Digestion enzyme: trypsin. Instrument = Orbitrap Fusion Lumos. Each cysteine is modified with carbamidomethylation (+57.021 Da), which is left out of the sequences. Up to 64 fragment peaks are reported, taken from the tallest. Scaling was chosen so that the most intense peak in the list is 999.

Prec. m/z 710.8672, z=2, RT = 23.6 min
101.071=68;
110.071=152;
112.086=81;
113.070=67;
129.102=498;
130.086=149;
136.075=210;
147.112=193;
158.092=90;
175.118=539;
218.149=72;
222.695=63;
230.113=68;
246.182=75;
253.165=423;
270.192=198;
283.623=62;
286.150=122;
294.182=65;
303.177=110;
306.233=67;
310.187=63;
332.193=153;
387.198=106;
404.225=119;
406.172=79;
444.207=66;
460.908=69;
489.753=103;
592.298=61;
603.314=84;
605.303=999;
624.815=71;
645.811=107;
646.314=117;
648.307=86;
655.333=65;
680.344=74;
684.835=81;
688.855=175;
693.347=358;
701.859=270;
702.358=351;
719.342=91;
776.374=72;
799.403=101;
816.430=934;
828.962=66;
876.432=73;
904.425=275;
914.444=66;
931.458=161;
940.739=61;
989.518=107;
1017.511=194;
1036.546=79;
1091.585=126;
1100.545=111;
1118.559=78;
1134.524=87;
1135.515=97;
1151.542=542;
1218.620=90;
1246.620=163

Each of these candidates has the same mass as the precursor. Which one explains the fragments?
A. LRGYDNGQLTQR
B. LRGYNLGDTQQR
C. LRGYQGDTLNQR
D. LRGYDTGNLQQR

It is A, LRGYDNGQLTQR.

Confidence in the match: 0.99
Peak assignments: 175.118 y1 | 303.177 y2 | 404.225 y3 | 816.430 y7 | 931.458 y8 | 1151.542 y10 | 270.192 b2 | 605.303 b5 | 719.342 b6 | 776.374 b7 | 904.425 b8 | 1017.511 b9 | 1118.559 b10 | 1246.620 b11 | 158.092 y1-NH3 | 286.150 y2-NH3 | 387.198 y3-NH3 | 799.403 y7-NH3 | 1134.524 y10-NH3 | 645.811 y11-NH3 2+ | 253.165 b2-NH3 | 310.187 b3-NH3 | 444.207 b8-NH3 2+ | 1100.545 b10-H2O | 876.432 a8 | 989.518 a9 | 1218.620 a11 | 701.859 precursor-H2O 2+ | 702.358 precursor-NH3 2+ | 230.113 int. TQ | 101.071 imm Q | 112.086 imm R-NH3 | 136.075 imm Y | 646.314 y11-NH3 2+ 13C